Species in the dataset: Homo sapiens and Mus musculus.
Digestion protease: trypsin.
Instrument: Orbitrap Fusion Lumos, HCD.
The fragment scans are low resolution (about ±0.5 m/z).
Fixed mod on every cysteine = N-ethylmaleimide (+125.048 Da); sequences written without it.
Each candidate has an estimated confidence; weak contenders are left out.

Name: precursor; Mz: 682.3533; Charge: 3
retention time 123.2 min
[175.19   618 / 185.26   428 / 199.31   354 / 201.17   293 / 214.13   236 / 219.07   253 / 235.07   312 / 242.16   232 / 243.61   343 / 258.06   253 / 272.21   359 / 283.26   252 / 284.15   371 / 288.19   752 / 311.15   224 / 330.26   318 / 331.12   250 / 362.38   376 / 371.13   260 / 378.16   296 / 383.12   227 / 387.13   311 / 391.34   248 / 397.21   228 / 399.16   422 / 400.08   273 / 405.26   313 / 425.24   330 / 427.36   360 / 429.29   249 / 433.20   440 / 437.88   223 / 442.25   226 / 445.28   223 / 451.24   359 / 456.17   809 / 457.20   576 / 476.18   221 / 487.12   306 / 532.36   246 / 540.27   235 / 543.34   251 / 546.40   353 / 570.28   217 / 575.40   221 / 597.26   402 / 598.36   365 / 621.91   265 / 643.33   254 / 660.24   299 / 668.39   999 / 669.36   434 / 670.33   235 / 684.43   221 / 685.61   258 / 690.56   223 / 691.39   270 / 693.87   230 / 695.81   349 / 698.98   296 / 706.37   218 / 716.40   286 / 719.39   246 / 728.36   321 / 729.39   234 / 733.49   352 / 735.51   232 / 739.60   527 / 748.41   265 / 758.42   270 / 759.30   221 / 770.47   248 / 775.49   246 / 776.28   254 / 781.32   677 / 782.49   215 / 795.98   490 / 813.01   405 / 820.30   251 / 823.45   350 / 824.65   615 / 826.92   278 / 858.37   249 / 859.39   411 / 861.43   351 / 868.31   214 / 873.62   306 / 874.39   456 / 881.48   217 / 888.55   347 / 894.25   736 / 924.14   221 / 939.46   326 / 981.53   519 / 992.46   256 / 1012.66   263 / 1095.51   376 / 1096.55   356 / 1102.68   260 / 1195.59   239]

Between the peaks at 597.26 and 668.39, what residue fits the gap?
Observed 71.13, residue mass 71.04, matched to alanine (A).

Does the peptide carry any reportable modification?
Yes. To be listed: cyclisation to pyroglutamate on the N-terminus.

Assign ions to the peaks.
175.19 = y1; 258.06 = a3; 288.19 = y2; 371.13 = a4; 391.34 = y7^2; 399.16 = b4; 442.25 = y4-18; 456.17 = b5; 476.18 = b9^2; 597.26 = y5; 621.91 = y11^2; 668.39 = y6; 669.36 = y6+i; 695.81 = y12^2; 781.32 = y7; 782.49 = y7+i; 924.14 = y17^2; 981.53 = y9; 1095.51 = y10

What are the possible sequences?
[Gln->pyro-Glu]-QSSLGLSFFNSILAHGDLR
Certainty: 0.99

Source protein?
VPS35 endosomal protein-sorting factor-like (VPS35L, Q7Z3J2, Homo sapiens), residues 887 to 905.

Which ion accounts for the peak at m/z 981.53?
The peak at m/z 981.53 is assigned to y9, which represents the last 9 residues (SILAHGDLR), charge 1+.

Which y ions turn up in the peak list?
y1, y2, y5, y6, y7, y9, y10, y11, y12 and y17.